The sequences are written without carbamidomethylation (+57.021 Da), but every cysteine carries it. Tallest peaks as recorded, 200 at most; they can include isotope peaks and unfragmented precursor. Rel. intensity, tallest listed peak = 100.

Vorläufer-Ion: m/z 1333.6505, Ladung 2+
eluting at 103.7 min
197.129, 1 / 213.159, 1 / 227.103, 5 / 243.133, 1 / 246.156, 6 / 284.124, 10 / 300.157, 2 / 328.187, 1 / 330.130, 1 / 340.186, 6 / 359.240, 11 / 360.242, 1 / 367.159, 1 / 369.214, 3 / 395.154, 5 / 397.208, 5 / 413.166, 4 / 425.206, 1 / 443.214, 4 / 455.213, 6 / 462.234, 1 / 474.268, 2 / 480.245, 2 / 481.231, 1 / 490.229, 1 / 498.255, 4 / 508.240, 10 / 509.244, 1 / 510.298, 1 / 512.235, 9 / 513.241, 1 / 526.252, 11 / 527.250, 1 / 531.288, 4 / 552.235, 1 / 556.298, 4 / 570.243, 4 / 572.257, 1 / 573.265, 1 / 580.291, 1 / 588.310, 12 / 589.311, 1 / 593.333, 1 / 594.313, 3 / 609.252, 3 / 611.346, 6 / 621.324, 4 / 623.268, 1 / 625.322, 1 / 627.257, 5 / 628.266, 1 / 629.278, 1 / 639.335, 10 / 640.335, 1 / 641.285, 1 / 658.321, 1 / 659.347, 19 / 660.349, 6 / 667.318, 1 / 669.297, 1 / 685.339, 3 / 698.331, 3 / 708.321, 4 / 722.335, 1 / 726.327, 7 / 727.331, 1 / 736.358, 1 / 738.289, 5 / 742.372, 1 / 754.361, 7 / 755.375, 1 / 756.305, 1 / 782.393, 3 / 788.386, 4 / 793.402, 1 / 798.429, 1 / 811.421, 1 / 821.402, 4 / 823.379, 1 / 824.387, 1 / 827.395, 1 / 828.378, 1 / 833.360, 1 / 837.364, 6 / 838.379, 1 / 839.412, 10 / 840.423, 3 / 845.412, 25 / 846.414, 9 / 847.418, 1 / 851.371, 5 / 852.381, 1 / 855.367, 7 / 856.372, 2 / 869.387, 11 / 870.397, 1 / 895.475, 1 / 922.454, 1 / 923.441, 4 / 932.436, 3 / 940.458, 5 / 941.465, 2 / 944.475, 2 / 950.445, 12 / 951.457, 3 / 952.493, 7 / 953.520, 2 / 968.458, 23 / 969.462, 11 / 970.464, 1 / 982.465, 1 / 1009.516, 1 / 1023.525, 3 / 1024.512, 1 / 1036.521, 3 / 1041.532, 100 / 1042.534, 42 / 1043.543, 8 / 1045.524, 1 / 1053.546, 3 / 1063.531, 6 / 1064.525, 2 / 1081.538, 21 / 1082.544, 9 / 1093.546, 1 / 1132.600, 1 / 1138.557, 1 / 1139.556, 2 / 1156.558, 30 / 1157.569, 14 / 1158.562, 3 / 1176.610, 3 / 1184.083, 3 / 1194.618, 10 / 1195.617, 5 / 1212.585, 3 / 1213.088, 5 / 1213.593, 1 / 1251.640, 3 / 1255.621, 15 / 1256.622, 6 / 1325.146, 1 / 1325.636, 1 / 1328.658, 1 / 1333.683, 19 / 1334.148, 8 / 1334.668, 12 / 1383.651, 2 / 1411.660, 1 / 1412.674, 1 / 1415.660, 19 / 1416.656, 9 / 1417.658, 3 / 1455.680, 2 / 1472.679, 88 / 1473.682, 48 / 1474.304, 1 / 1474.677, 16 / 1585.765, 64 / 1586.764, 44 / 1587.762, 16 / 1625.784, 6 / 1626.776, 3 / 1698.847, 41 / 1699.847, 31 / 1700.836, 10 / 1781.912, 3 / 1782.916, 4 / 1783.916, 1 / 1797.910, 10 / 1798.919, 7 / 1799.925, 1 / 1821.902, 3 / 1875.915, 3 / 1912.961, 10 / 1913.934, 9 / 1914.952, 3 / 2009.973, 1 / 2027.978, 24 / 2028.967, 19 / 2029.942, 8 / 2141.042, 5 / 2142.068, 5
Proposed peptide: LEGPEIDDVILGCVDPVGEAGGDIAR (prob. 99%)
Elemental formula: C113H184N30O42S
Calculated monoisotopic mass: 2665.2905 Da
Mass error: -1.5 ppm
Explained intensity: 82%
Precursor neutral mass: 2665.286 Da
Peak identities: 197.129 is int PV | 213.159 is int VI | 227.103 is int PE | 243.133 is b2 | 246.156 is y2 | 284.124 is int EGP | 300.157 is b3 | 328.187 is int DVI | 330.130 is int DDV | 340.186 is int PEI | 359.240 is y3 | 360.242 is y3 M+1 | 369.214 is a4 | 397.208 is b4 | 413.166 is int EGPE | 443.214 is int IDDV | 455.213 is int PEID | 474.268 is y4 | 498.255 is a5 | 508.240 is b5-H2O | 509.244 is b5-H2O M+1 | 526.252 is b5 | 527.250 is b5 M+1 | 531.288 is y5 | 570.243 is int PEIDD | 588.310 is y6 | 589.311 is y6 M+1 | 621.324 is b6-H2O | 639.335 is b6 | 640.335 is b6 M+1 | 659.347 is y7 | 660.349 is y7 M+1 | 708.321 is y14^2 | 736.358 is b7-H2O | 754.361 is b7 | 788.386 is y8 | 827.395 is y9-H2O | 828.378 is y9-NH3 | 845.412 is y9 | 846.414 is y9 M+1 | 847.418 is y9 M+2 | 851.371 is b8-H2O | 852.381 is b8-H2O M+1 | 869.387 is b8 | 870.397 is b8 M+1 | 940.458 is a9 | 941.465 is a9 M+1 | 944.475 is y10 | 950.445 is b9-H2O | 951.457 is b9-H2O M+1 | 968.458 is b9 | 969.462 is b9 M+1 | 970.464 is b9 M+2 | 1023.525 is y11-H2O | 1024.512 is y11-NH3 | 1041.532 is y11 | 1042.534 is y11 M+1 | 1043.543 is y11 M+2 | 1053.546 is a10 | 1063.531 is b10-H2O | 1064.525 is b10-H2O M+1 | 1081.538 is b10 | 1082.544 is b10 M+1 | 1138.557 is y12-H2O | 1139.556 is y12-H2O M+1 | 1156.558 is y12 | 1157.569 is y12 M+1 | 1176.610 is b11-H2O | 1184.083 is y23^2 | 1194.618 is b11 | 1195.617 is b11 M+1 | 1212.585 is y24^2 | 1213.088 is y24^2 M+1 | 1213.593 is y24^2 M+2 | 1251.640 is b12 | 1255.621 is y13 | 1256.622 is y13 M+1 | 1325.146 is parent-NH3^2 | 1411.660 is b13 | 1412.674 is b13 M+1 | 1415.660 is y14 | 1416.656 is y14 M+1 | 1417.658 is y14 M+2 | 1472.679 is y15 | 1473.682 is y15 M+1 | 1474.677 is y15 M+2 | 1585.765 is y16 | 1586.764 is y16 M+1 | 1587.762 is y16 M+2 | 1625.784 is b15 | 1626.776 is b15 M+1 | 1698.847 is y17 | 1699.847 is y17 M+1 | 1700.836 is y17 M+2 | 1797.910 is y18 | 1798.919 is y18 M+1 | 1799.925 is y18 M+2 | 1821.902 is b17 | 1912.961 is y19 | 2009.973 is y20-H2O | 2027.978 is y20 | 2028.967 is y20 M+1 | 2141.042 is y21

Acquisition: Sample source (organism): Methylocystis hydrogenophila. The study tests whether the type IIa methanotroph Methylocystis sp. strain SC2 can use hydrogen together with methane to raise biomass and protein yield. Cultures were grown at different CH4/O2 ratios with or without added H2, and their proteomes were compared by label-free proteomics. The sample: strain: SC2; material: cells. Protein digestion was performed with trypsin. Acquisition instrument: Q Exactive.